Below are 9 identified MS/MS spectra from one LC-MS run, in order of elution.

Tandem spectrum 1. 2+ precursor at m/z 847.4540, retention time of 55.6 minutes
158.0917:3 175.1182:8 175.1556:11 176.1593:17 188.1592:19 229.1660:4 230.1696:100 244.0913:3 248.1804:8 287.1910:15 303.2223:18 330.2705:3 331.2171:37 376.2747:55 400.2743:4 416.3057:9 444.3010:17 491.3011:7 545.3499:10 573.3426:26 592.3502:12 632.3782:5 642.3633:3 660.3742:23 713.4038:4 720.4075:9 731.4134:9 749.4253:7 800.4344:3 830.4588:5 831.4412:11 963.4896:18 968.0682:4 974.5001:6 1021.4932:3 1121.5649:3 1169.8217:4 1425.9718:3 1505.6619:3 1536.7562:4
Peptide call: (tmt)-TIESAN(deam)QQTDK(tmt) (confidence 95%); or (tmt)-TIESANQ(deam)QTDK(tmt) (confidence 5%)
The peaks do not settle the modification site.
Modified residues: a TMT 6/10/11-plex tag on the N-terminus, deamidation on N6 and a TMT 6/10/11-plex tag on K11
Mass error: -0.1 ppm
Intensity explained: 76%
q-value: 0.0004
Protein: Signal recognition particle subunit SRP72 (SRP72, O76094)
Protein positions: 100-110
Precursor neutral mass: 1692.893 Da
Residues whose order the peaks leave open: N6-Q7
Assigned peaks under the best match: {"230.17": "cleaved tag", "244.09": "internal N(deam)Q", "303.22": "a(1)", "331.22": "b(1)", "376.27": "y(1)", "416.31": "a(2)", "444.30": "b(2)", "491.30": "y(2)", "545.35": "a(3)", "573.34": "b(3)", "592.35": "y(3)", "632.38": "a(4)", "642.36": "b(4)-H2O", "660.37": "b(4)", "713.40": "b(5)-H2O", "720.41": "y(4)", "731.41": "b(5)", "830.46": "y(5)-H2O", "831.44": "y(5)-NH3", "963.49": "y(6)", "974.50": "b(7)", "1121.56": "y(8)"}

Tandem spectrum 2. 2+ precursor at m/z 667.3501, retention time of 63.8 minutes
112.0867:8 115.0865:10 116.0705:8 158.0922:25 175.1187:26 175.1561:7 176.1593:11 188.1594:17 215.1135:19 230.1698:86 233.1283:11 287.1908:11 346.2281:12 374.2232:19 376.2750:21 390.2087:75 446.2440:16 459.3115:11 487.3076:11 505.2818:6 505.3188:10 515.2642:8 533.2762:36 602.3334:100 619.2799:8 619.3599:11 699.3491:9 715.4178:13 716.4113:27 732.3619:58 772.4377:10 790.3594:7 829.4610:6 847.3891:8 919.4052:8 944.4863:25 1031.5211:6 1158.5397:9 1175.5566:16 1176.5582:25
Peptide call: (tmt)-GSLDLGGDSAGR (confidence 99%)
Modified residues: a TMT 6/10/11-plex tag on the N-terminus
Mass error: +1.5 ppm
Intensity explained: 66%
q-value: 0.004
Protein: Heterogeneous nuclear ribonucleoprotein U (HNRNPU, Q00839)
Protein positions: 58-69
Precursor neutral mass: 1332.686 Da
Residues whose order the peaks leave open: A10-G11
Assigned peaks: {"112.09": "imm R-NH3", "158.09": "y(1)-NH3", "175.12": "y(1)", "215.11": "y(2)-NH3", "230.17": "cleaved tag", "287.19": "b(1)", "346.23": "a(2)", "374.22": "b(2)", "390.21": "y(4)", "459.31": "a(3)", "487.31": "b(3)", "602.33": "b(4)", "619.28": "y(7)", "715.42": "b(5)", "732.36": "y(8)", "772.44": "b(6)", "829.46": "b(7)", "847.39": "y(9)", "944.49": "b(8)", "1031.52": "b(9)"}

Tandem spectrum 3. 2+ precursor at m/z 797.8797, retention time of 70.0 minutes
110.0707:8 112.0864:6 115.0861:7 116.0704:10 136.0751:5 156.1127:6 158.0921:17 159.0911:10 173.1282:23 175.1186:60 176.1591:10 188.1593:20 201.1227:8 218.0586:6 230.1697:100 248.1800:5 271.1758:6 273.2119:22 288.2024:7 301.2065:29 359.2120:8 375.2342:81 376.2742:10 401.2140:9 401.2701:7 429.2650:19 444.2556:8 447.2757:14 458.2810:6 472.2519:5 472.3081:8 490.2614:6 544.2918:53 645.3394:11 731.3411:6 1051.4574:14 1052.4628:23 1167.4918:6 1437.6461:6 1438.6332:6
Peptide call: (tmt)-AQN(deam)TWGC(cam)GN(deam)SLR (confidence 99%)
Modified residues: a TMT 6/10/11-plex tag on the N-terminus, deamidation on N3, carbamidomethylation on C7 and deamidation on N9
Mass error: +2.5 ppm
Intensity explained: 73%
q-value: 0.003
Protein: Prelamin-A/C (LMNA, P02545)
Protein positions: 516-527
Precursor neutral mass: 1593.745 Da
Residues whose order the peaks leave open: W5-G8
Assigned peaks: {"112.09": "imm R-NH3", "158.09": "y(1)-NH3", "159.09": "imm W", "173.13": "internal SL-CO", "175.12": "y(1)", "201.12": "internal SL", "218.06": "internal GC(cam)", "230.17": "cleaved tag", "271.18": "y(2)-NH3", "273.21": "a(1)", "288.20": "y(2)", "301.21": "b(1)", "375.23": "y(3)", "401.27": "a(2)", "429.27": "b(2)", "472.25": "y(4)-H2O", "490.26": "y(4)", "544.29": "b(3)", "645.34": "b(4)", "1051.46": "y(9)"}

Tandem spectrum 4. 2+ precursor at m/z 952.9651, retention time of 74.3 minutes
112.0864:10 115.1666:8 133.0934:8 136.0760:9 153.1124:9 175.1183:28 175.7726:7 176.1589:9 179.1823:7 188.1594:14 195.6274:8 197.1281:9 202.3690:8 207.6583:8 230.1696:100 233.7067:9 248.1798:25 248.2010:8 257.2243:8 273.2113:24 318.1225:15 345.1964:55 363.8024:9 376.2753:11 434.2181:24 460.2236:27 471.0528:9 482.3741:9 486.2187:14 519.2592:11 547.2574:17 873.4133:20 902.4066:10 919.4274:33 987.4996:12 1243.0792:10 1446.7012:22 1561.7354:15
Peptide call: (tmt)-N(deam)DSPTQIPVSSDVC(cam)R (confidence 99%)
Modified residues: a TMT 6/10/11-plex tag on the N-terminus, deamidation on N1 and carbamidomethylation on C14
Mass error: +0.4 ppm
Intensity explained: 57%
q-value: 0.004
Protein: TBC1 domain family member 15 (TBC1D15, Q8TC07)
Protein positions: 673-687
Precursor neutral mass: 1903.916 Da
Residues whose order the peaks leave open: P4-Q6, P8-D12, V13-C14
Assigned peaks: {"112.09": "imm R-NH3", "175.12": "y(1)", "230.17": "cleaved tag", "318.12": "y(2)-NH3", "345.20": "b(1)", "434.22": "y(3)", "460.22": "b(2)", "486.22": "internal PVSSD", "519.26": "a(3)", "547.26": "b(3)", "873.41": "b(6)", "902.41": "y(8)-NH3", "919.43": "y(8)"}

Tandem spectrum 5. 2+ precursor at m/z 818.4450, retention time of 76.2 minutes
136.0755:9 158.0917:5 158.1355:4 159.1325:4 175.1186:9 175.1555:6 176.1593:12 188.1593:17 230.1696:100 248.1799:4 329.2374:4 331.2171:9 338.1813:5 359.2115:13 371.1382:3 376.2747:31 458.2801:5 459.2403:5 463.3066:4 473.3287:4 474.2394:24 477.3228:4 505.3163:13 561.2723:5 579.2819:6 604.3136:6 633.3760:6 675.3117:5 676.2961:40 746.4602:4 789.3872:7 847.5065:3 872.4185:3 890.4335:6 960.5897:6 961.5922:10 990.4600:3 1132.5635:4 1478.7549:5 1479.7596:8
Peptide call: (tmt)-EDSN(deam)LTLQEK(tmt) (confidence 99%)
Modified residues: a TMT 6/10/11-plex tag on the N-terminus, deamidation on N4 and a TMT 6/10/11-plex tag on K10
Mass error: -0.9 ppm
Intensity explained: 65%
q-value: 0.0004
Protein: Ras GTPase-activating-like protein IQGAP1 (IQGAP1, P46940)
Protein positions: 1446-1455
Precursor neutral mass: 1634.875 Da
Residues whose order the peaks leave open: none
Assigned peaks: {"230.17": "cleaved tag", "331.22": "a(1)", "359.21": "b(1)", "376.27": "y(1)", "474.24": "b(2)", "505.32": "y(2)", "561.27": "b(3)", "633.38": "y(3)", "676.30": "b(4)", "746.46": "y(4)", "789.39": "b(5)", "847.51": "y(5)", "872.42": "b(6)-H2O", "890.43": "b(6)", "960.59": "y(6)"}

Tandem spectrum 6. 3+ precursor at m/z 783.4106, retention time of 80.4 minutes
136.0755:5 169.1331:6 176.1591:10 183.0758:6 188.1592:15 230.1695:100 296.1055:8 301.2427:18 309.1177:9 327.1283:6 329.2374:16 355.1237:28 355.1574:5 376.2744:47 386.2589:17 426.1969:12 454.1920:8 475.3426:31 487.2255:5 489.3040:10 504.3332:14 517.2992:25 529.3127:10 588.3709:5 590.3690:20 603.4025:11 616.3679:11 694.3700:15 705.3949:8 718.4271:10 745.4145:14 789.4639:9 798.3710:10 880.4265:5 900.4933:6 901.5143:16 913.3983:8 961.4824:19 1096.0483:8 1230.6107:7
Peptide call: (tmt)-VGMVETN(deam)SQDRPVDDVK(tmt) (confidence 98%)
Modified residues: a TMT 6/10/11-plex tag on the N-terminus, deamidation on N7 and a TMT 6/10/11-plex tag on K17
Mass error: +0.2 ppm
Intensity explained: 65%
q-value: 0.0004
Protein: Peptidyl-prolyl cis-trans isomerase-like 1 (PPIL1, Q9Y3C6)
Protein positions: 142-158
Precursor neutral mass: 2347.210 Da
Residues whose order the peaks leave open: T6-N7, S8-D10, P12-V13
Assigned peaks: {"230.17": "cleaved tag", "301.24": "a(1)", "329.24": "b(1)", "376.27": "y(1)", "386.26": "b(2)", "475.34": "y(2)", "487.23": "internal SQDR", "489.30": "a(3)", "517.30": "b(3)", "529.31": "y(7)++", "588.37": "a(4)", "590.37": "y(3)", "616.37": "b(4)", "694.37": "y(10)++", "705.39": "y(4)", "745.41": "b(5)", "901.51": "y(6)", "961.48": "b(7)"}

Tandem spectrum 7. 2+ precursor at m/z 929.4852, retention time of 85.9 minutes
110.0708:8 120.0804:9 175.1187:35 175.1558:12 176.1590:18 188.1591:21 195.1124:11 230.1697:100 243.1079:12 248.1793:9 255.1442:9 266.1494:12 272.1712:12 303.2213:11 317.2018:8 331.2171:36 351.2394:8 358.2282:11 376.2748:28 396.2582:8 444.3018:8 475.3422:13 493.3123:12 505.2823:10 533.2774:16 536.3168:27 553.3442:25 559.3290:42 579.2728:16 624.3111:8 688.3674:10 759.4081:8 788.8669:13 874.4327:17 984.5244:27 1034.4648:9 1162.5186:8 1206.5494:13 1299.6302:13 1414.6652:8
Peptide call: (tmt)-TLN(deam)EADC(cam)ATVPPAIR (confidence 99%)
Modified residues: a TMT 6/10/11-plex tag on the N-terminus, deamidation on N3 and carbamidomethylation on C7
Mass error: +2.9 ppm
Intensity explained: 61%
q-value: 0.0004
Protein: Succinate dehydrogenase [ubiquinone] flavoprotein subunit, mitochondrial (SDHA, P31040)
Protein positions: 648-662
Precursor neutral mass: 1856.956 Da
Residues whose order the peaks leave open: A8-T9, P11-I14
Assigned peaks: {"175.12": "y(1)", "195.11": "internal PP", "230.17": "cleaved tag", "266.15": "internal PPA", "303.22": "a(1)", "331.22": "b(1)", "444.30": "b(2)", "536.32": "y(5)-NH3", "553.34": "y(5)", "559.33": "b(3)", "688.37": "b(4)", "759.41": "b(5)", "874.43": "b(6)", "984.52": "y(9)", "1034.46": "b(7)", "1206.55": "b(9)", "1299.63": "y(12)", "1414.67": "y(13)"}

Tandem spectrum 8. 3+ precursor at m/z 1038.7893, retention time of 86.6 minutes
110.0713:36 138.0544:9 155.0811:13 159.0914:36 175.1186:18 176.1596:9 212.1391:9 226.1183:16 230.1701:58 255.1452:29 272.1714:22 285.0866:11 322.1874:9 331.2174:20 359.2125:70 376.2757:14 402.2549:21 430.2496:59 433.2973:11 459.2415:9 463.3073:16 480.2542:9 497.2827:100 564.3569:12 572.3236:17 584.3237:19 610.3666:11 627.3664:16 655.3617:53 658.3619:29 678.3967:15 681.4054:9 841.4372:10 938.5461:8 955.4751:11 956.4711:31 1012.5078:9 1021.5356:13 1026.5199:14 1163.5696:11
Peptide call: (tmt)-EAPGAWDC(cam)SVEN(deam)GGC(cam)EHAC(cam)NAIPGAPR with an M+2 precursor (confidence 90%)
Modified residues: a TMT 6/10/11-plex tag on the N-terminus, carbamidomethylation on C8, deamidation on N12, carbamidomethylation on C15 and carbamidomethylation on C19
Intensity explained: 77%
Protein: Thrombomodulin (THBD, P07204)
Protein positions: 238-264
Precursor neutral mass: 3113.346 Da (M+2 peak)
Residues whose order the peaks leave open: P3-G4, C8-E16, C19-N20, P23-A25
Assigned peaks: {"110.07": "imm H", "155.08": "internal PG", "159.09": "imm W", "175.12": "y(1)", "226.12": "internal APG", "230.17": "cleaved tag", "255.15": "y(2)-NH3", "272.17": "y(2)", "331.22": "a(1)", "359.21": "b(1)", "402.25": "a(2)", "430.25": "b(2)", "480.25": "y(5)-NH3", "497.28": "y(5)", "584.32": "b(4)", "610.37": "y(6)", "627.37": "a(5)", "655.36": "b(5)", "681.41": "y(7)", "841.44": "b(6)", "955.48": "y(9)", "956.47": "b(7)", "1026.52": "y(10)", "1163.57": "y(11)"}

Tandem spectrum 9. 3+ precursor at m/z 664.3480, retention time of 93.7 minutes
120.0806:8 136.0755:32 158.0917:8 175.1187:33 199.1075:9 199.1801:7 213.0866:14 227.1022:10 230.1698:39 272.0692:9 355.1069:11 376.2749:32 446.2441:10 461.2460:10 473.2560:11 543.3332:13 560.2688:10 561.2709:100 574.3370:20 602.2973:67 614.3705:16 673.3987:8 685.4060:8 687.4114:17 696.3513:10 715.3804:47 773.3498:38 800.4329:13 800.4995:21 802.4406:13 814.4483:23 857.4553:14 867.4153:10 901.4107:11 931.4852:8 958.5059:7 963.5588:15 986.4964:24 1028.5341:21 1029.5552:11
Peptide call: (tmt)-NEEIVM(ox)PEEQTGLVR with an M+2 precursor (confidence 99%)
Modified residues: a TMT 6/10/11-plex tag on the N-terminus and oxidation on M6
Intensity explained: 35%
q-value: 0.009
Protein: Golgi-specific brefeldin A-resistance guanine nucleotide exchange factor 1 (GBF1, Q92538)
Protein positions: 882-896
Precursor neutral mass: 1990.022 Da (M+2 peak)
Residues whose order the peaks leave open: N1-E2, Q10-V14
Assigned peaks: {"158.09": "y(1)-NH3", "175.12": "y(1)", "230.17": "cleaved tag", "473.26": "b(2)", "602.30": "b(3)", "673.40": "y(6)", "715.38": "b(4)", "802.44": "y(7)", "814.45": "b(5)", "931.49": "y(8)", "1028.53": "y(9)"}

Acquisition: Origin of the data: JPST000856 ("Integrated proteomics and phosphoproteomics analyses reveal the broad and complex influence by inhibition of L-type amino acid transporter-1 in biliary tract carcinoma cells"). The sample analysed here came from Homo sapiens. Digestion of the proteins employed trypsin. Spectrometer: Q Exactive.